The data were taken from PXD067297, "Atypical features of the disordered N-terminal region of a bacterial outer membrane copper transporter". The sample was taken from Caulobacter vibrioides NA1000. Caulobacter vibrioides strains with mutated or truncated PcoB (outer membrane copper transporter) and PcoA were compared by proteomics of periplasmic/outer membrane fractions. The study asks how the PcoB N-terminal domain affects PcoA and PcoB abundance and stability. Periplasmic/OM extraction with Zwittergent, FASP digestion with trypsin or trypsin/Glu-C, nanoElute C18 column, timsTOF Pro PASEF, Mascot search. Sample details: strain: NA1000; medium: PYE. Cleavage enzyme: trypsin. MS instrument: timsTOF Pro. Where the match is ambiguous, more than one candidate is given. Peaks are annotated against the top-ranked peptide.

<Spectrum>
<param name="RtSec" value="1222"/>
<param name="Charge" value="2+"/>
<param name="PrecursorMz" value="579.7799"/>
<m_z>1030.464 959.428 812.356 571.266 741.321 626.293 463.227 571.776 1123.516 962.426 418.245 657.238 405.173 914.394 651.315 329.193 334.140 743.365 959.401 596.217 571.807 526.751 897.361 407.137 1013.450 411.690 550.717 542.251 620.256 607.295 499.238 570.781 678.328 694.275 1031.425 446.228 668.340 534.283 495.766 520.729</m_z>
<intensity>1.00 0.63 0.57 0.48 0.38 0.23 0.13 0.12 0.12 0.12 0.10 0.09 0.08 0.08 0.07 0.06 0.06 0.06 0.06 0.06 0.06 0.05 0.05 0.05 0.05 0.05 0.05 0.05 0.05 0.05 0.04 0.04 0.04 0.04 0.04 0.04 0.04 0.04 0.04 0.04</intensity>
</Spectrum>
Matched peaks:
  329.19 b3-H2O
  334.14 FAD internal
  405.17 AFAD internal
  418.25 b4
  463.23 y4
  570.78 parent-H2O++
  571.27 parent-NH3++
  626.29 y5
  678.33 b6-H2O
  741.32 y6
  812.36 y7
  959.43 y8
  1013.45 y9-NH3
  1030.46 y9
Match: KAFADYC[Carbamidomethyl]GVK
Est. probability: 99%
Modifications: carbamidomethylation on C7
Error: -7.5 ppm
Bond coverage: 6 of 9
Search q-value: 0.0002
Species: Caulobacter vibrioides